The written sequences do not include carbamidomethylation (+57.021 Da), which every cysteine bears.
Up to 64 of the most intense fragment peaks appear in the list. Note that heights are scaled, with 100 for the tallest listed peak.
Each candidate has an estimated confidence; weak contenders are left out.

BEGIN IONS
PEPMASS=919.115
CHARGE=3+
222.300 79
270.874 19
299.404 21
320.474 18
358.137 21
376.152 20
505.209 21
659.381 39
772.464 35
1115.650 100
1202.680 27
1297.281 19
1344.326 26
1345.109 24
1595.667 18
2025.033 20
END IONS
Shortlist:
  (pyro)-QYTFWDLDSSAAANSPFVIGNLLSR | 60%
Fragment matches: y10 (1115.65) | y6 (659.38) | y7 (772.46) | y11 (1202.68) | b4-H2O (505.21) | b3-H2O (358.14) | b3 (376.15)

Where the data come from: Taxonomy: Verticillium dahliae JR2. Recorded for this sample: strain: JR2; material: mycelium; medium: potato dextrose medium; time: 72 h growth; extract: GFP-Trap affinity pull-down. The peptides result from digestion with trypsin. The instrument in this experiment was Q Exactive HF. Fragment peaks have been charge-reduced to 1+ wherever their charge could be determined.